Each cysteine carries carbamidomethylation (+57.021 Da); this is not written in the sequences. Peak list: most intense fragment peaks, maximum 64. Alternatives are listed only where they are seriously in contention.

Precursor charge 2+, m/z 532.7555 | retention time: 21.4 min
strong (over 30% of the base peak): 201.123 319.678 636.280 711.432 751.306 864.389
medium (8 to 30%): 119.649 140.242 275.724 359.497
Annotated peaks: {"y6": 636.280, "y7": 751.306, "y8": 864.389, "b2": 201.123}
Ranking:
- VTLDEM(ox)GGAR [90%]
Modifications: oxidation on M6; Formula: C42H73N13O17S; Monoisotopic mass: 1063.4968 Da; Bond coverage: 3 of 9; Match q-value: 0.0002; Source protein: Methylmalonyl-CoA carboxyltransferase 12S subunit (FEAC_22110, A0A0D8FUT2); Residues: 199-208; Protein's organism: Ferrimicrobium acidiphilum; Measured neutral mass: 1063.496 Da

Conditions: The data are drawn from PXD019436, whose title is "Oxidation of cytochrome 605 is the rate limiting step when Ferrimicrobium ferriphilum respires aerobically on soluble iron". Material from Ferrimicrobium acidiphilum DSM 19497 was analysed. Experimental condition: strain: DSM 19497; material: cells. The digest was prepared with trypsin. Instrument and fragmentation method: Orbitrap Fusion, HCD.